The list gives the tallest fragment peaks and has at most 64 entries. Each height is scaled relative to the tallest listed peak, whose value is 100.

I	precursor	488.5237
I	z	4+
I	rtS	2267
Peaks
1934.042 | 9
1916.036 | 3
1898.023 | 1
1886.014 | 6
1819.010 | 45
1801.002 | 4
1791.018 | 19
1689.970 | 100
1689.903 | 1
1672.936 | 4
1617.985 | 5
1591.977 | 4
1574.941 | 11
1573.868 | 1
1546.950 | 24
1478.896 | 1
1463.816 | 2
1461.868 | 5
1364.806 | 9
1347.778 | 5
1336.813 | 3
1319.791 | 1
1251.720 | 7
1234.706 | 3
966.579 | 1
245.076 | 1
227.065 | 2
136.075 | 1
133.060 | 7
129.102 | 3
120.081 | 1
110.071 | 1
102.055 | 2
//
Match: VARLIRQEERLPIDEN
Estimated confidence: 90%
Mass error: +0.5 ppm; Cleavages seen: 7 of 15; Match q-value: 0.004; From protein: Neprilysin (MME, P08473); Residues: 252-267; Species: Homo sapiens; Order not fixed by the main ion series: V1-E8, E9-R10
Matched peaks: [(133.060, "y1"), (966.579, "b8"), (1251.720, "b10"), (1364.806, "b11"), (1461.868, "b12"), (1574.941, "b13"), (1689.970, "b14"), (1819.010, "b15"), (245.076, "y2-NH3"), (1234.706, "b10-NH3"), (1347.778, "b11-NH3"), (1672.936, "b14-NH3"), (1801.002, "b15-H2O"), (1336.813, "a11"), (1546.950, "a13"), (1791.018, "a15"), (102.055, "imm. E")]

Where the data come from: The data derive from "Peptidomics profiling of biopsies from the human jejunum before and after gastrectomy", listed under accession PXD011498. The sample originates from Homo sapiens. Experimental condition: material: jejunum biopsy tissue; extract: peptides, guanidine HCl homogenate, acetonitrile precipitation, HLB solid phase extraction, reduced and alkylated. No enzymatic digestion preceded the measurement of these peptides. The instrument in this experiment was Q Exactive.